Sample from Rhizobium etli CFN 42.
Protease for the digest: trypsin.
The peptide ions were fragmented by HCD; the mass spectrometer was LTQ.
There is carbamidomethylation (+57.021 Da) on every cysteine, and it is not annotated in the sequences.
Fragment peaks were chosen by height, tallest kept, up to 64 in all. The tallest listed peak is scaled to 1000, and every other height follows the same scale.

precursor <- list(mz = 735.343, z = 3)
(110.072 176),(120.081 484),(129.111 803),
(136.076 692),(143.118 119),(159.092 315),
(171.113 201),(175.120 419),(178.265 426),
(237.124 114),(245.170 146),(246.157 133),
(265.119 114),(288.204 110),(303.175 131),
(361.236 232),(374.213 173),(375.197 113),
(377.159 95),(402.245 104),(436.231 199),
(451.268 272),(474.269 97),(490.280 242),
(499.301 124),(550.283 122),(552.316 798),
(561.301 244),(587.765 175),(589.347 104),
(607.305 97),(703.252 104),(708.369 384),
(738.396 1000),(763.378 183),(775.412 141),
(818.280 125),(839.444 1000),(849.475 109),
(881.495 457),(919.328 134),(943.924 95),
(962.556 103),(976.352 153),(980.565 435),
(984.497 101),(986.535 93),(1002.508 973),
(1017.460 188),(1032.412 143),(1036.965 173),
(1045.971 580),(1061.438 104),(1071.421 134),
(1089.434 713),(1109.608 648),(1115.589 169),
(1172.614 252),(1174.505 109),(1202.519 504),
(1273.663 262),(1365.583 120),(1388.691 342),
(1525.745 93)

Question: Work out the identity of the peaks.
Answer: 110.072 immonium H | 120.081 immonium F | 136.076 immonium Y | 143.118 a2 | 159.092 immonium W | 171.113 b2 | 175.120 y1 | 237.124 int. YT-CO | 265.119 int. YT | 288.204 y2 | 451.268 y3 | 552.316 y4 | 738.396 y5 | 763.378 y12 2+ | 839.444 y6 | 943.924 y15 2+ | 984.497 y7-H2O | 1002.508 y7 | 1017.460 y16 2+ | 1032.412 b9 | 1036.965 y17-H2O 2+ | 1045.971 y17 2+ | 1061.438 a10 | 1071.421 b10-H2O | 1089.434 b10 | 1115.589 y8 | 1172.614 y9 | 1202.519 b11 | 1273.663 y10 | 1365.583 b12 | 1388.691 y11 | 1525.745 y12

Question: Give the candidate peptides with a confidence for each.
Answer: IGFDDMHDTGIYTWTYLR (confidence 99%)

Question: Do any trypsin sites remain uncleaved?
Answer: There are none.

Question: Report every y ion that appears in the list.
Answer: y1, y2, y3, y4, y5, y6, y7, y8, y9, y10, y11, y12, y15, y16 and y17.

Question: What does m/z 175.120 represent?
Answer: The annotation at m/z 175.120 is y1, which stands for the last residue (R), charge 1+.